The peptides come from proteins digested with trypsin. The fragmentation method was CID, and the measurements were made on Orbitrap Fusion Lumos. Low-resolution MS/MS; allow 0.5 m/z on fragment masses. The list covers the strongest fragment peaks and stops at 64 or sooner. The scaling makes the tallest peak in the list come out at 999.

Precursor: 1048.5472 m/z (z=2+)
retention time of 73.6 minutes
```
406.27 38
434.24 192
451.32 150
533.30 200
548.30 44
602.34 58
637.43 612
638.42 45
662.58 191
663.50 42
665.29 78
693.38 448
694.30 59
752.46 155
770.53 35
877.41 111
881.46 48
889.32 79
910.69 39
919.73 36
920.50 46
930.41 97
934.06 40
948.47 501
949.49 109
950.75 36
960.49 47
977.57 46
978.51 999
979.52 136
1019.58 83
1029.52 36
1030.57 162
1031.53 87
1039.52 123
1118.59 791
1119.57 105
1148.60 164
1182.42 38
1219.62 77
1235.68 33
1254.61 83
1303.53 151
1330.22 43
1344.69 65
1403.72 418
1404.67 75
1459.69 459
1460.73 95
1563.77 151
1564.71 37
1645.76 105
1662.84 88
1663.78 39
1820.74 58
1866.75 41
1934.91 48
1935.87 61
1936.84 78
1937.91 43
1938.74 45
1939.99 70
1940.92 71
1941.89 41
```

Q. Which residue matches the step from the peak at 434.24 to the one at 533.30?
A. Gap of 99.06 observed, consistent with residue mass 99.07 for valine (V).

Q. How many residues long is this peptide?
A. Number of residues: 14.

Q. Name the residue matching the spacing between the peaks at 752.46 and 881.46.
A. Between the peaks lies a gap of 129.00, matching glutamate (E), for which the residue mass is 129.04.

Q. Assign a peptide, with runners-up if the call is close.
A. [TMTpro]-EVC[Carbamidomethyl]PSAVAPEDGEK[TMTpro]
Assignment confidence: near certain

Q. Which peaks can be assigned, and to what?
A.
mz,ion
978.51,y6
1118.59,b8
637.43,y3
948.47,b6
1459.69,b11
693.38,b3
1403.72,y11
533.30,b2
434.24,b1
1148.60,y8
752.46,y4
1563.77,y12
451.32,y1
979.52,y6 M+1
1039.52,prec-H2O++
877.41,b5
949.49,b6 M+1
1119.57,b8 M+1
1645.76,b13
930.41,b6-H2O
1460.73,b11 M+1
1662.84,y13
1019.58,a7
665.29,a3
1219.62,y9
1404.67,y11 M+1
1344.69,b10
694.30,b3 M+1
881.46,y5
960.49,y6-H2O
920.50,a6
638.42,y3 M+1
1663.78,y13 M+1
406.27,a1
1564.71,y12 M+1
1029.52,b7-H2O

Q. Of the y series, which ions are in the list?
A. y1, y3, y4, y5, y6, y8, y9, y11, y12 and y13.

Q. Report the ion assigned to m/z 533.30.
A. The identity of the m/z 533.30 peak is b2: the first 2 residues (EV), charge 1+.